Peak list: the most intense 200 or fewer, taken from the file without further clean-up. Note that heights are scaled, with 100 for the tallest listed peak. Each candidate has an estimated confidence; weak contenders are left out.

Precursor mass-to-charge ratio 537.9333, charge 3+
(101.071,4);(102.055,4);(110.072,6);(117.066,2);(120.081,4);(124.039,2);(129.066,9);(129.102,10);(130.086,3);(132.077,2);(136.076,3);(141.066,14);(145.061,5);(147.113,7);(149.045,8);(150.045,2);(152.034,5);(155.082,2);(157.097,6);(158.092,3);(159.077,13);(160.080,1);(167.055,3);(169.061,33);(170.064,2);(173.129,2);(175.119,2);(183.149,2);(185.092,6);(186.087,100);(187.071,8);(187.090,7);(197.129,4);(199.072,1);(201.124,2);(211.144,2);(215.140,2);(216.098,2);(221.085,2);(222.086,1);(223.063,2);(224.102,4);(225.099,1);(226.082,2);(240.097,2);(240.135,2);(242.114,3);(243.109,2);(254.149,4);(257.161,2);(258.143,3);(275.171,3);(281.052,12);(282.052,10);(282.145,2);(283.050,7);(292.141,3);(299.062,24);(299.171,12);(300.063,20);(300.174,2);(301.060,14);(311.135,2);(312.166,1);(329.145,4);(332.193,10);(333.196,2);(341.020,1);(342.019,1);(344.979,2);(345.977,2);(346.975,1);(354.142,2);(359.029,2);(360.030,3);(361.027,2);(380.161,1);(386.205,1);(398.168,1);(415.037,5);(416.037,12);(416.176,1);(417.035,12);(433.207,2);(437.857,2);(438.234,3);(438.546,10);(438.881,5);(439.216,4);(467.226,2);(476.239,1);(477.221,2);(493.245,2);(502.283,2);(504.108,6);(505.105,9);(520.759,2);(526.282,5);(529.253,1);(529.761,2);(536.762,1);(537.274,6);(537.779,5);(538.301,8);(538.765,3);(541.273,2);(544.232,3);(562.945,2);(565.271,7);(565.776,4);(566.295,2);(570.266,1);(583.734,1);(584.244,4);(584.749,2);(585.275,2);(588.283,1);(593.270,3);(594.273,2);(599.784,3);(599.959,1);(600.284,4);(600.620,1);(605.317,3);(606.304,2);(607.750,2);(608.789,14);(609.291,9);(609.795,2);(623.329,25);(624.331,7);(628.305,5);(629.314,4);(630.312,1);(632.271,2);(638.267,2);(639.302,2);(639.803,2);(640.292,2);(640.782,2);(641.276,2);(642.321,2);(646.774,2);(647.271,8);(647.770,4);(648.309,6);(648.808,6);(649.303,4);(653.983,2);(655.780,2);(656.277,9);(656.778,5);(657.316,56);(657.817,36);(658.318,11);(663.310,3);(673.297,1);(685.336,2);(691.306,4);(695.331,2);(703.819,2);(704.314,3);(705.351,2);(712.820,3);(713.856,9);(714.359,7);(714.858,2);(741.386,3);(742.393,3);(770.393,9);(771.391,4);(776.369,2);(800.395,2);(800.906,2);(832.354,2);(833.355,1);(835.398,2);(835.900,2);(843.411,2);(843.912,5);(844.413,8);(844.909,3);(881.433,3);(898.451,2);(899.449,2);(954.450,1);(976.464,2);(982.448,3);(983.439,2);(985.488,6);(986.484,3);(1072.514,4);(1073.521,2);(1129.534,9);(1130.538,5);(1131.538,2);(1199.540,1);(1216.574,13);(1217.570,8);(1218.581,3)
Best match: GQLPSGSSQFPH[Carbamidomethyl]GQK
Estimated confidence: moderate, 75%
Peak annotations: 186.087 b2, 657.316 y12^2, 657.817 y12^2 13C, 169.061 b2-17, 623.329 y5, 608.789 y11^2, 1216.574 y11, 299.171 b3, 658.318 y12^2 13C2, 438.546 y12^3, 332.193 y3, 129.102 y1-18, 1129.534 y10, 770.393 y6, 713.856 y13^2, 609.291 y11^2 13C, 1217.570 y11 13C, 624.331 y5 13C, 565.271 y10^2, 147.113 y1, 187.090 b2 13C, 714.359 y13^2 13C, 185.092 internal-PS, 985.488 y8, 648.309 y12-18^2, 648.808 y12-18^2 13C, 157.097 internal-PS-28, 110.072 imm(H), 438.881 y12^3 13C, 1130.538 y10 13C, 145.061 internal-SG, 101.071 imm(Q), 565.776 y10^2 13C, 771.391 y6 13C, 600.284 y11-17^2, 329.145 internal-PSGS, 1072.514 y9, 120.081 imm(F), 224.102 internal-PSG-18, 439.216 y12^3 13C2, 986.484 y8 13C, 544.232 internal-PSGSSQ, 242.114 internal-PSG, 599.784 y11-18^2, 158.092 a2, 275.171 y2, 292.141 internal-PH[Carbamidomethyl], 258.143 y2-17, 881.433 y7-17, 1218.581 y11 13C2, 130.086 y1-17, 493.245 y8^2, 183.149 internal-LP-28, 609.795 y11^2 13C2, 898.451 y7, 282.145 b3-17, 899.449 y7 13C, 1073.521 y9 13C, 170.064 b2-17 13C, 705.351 y13-17^2, 714.858 y13^2 13C2, 606.304 y5-17, 117.066 internal-SG-28, 216.098 internal-SQ, 211.144 internal-LP, 1131.538 y10 13C2, 333.196 y3 13C, 300.174 b3 13C, 257.161 y2-18, 477.221 internal-PH[Carbamidomethyl]GQ, 476.239 y13^3, 416.176 internal-PSGSS, 1199.540 y11-17, 312.166 y5^2

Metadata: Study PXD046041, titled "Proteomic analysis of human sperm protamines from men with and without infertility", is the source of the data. The sample derives from Homo sapiens. Sample details: material: sperm; extract: acid-extracted protamines, gel bands of protamine 1 and 2. Digested with trypsin. Acquired on Orbitrap Fusion Lumos.